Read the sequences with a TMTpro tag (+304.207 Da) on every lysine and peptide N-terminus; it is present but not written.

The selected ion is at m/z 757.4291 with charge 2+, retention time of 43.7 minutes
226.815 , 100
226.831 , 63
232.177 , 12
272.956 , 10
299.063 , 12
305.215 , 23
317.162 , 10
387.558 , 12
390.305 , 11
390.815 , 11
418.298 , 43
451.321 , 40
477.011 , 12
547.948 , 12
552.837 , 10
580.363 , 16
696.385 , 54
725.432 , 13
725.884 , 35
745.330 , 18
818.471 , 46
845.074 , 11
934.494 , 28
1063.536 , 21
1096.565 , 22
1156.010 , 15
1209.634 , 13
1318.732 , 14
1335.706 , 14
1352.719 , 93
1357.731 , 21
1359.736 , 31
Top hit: IYDTHEK 85%; or another sequence or form 15%
Chemical formula: C56[13C]14H110N12[15N]4O20
Calculated mass: 1512.8433 Da
Precursor error: +0.2 ppm
Share of listed intensity explained: 36%
Cleavages seen: 4 of 6
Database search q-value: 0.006
From protein: Uncharacterized protein (Bd3776, Q6MGY9)
Location: 144-150
Measured neutral mass: 1512.844 Da
Annotation:
y1 +K	451.321
y2 +E	580.363
y4 +TH	818.471
y6 +YD	1096.565
b1 +I	418.298
b3 +YD	696.385
b5 +TH	934.494
b6 +E	1063.536
a1	390.305
cleaved tag	305.215

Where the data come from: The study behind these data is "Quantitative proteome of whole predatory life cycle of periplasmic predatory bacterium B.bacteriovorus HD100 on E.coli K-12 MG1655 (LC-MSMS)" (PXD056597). The specimen is from Bdellovibrio bacteriovorus HD100. Conditions of this sample: strain: HD100 and K-12 MG1655; material: cell pellet; genotype: wild type; medium: Ca/HEPES buffer. The protein sample was treated with trypsin for digestion. Acquisition was done on Orbitrap Fusion Lumos.